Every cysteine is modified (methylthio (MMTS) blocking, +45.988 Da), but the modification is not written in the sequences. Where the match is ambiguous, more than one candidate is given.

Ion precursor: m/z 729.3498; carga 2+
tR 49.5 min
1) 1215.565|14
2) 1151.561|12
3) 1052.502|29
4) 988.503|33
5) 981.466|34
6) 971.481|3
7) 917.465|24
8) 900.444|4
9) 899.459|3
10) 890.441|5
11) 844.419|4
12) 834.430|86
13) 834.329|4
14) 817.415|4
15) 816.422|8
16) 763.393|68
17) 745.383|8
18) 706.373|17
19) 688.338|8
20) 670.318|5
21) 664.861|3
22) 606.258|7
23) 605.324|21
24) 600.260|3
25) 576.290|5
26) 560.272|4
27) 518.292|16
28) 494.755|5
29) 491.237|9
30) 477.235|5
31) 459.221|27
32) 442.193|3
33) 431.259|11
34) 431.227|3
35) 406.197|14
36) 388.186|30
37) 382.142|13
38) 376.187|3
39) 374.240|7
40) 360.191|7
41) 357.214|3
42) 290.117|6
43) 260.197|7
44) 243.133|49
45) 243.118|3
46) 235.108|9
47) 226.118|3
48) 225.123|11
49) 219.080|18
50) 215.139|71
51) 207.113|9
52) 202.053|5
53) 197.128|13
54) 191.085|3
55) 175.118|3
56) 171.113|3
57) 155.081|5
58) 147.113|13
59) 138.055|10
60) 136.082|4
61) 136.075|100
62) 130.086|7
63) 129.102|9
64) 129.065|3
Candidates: {"ELYAM(ox)AGTSSGNLK": 0.99}
Mods: oxidation on M5
Chemical formula: C61H100N16O23S
Calculated mass: 1456.6868 Da
Species: Marchantia polymorpha
Residues whose order the peaks leave open: E1-L2
Matched peaks: internal AG = 129.065; y1-18 = 129.102; y1-17 = 130.086; Imm-Y = 136.075; y1 = 147.113; internal AM(ox)-28 = 191.085; internal YA-28 = 207.113; a2 = 215.139; internal AM(ox) = 219.080; b2-18 = 225.123; internal YA = 235.108; b2 = 243.133; y2 = 260.197; internal AM(ox)A = 290.117; y3-17 = 357.214; y3 = 374.240; internal YAM(ox) = 382.142; b3-18 = 388.186; b3 = 406.197; y4 = 431.259; b4-18 = 459.221; b4 = 477.235; y10^2+ = 491.237; y5 = 518.292; b5-64 = 560.272; y6 = 605.324; b5-18 = 606.258; y7 = 706.373; y8-18 = 745.383; y8 = 763.393; y9-18 = 816.422; y9 = 834.430; y10-64 = 917.465; y10 = 981.466; y11-64 = 988.503; y11 = 1052.502; y12-64 = 1151.561; y12 = 1215.565

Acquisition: Sample source (organism): Marchantia polymorpha. Digestion: trypsin. Fragmentation was carried out by HCD, with Orbitrap Exploris 480 as the instrument.